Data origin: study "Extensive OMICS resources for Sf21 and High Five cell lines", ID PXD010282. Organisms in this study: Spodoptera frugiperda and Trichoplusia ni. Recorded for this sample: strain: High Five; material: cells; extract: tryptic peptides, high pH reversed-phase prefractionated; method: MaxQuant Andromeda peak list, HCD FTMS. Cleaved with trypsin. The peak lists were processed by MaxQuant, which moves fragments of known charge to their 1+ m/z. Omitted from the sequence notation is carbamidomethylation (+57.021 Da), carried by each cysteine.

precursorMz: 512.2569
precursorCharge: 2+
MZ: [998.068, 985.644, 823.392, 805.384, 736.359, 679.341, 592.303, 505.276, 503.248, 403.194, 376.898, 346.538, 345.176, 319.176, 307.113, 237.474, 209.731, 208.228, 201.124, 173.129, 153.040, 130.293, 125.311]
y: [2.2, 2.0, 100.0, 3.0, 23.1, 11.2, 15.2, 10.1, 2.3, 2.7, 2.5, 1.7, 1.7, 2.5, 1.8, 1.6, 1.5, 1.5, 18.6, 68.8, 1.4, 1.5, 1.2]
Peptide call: SLSGSSSVSGR (prob. 99%)
Chemical formula: C39H70N14O18 | Precursor mass error: -0.0 ppm | Matched intensity: 93% | Measured neutral mass: 1022.499 Da
Peaks accounted for:
173.129	a2
201.124	b2
319.176	y3
345.176	b4
403.194	y9-H2O++
503.248	parent-H2O++
505.276	y5
592.303	y6
679.341	y7
736.359	y8
805.384	y9-H2O
823.392	y9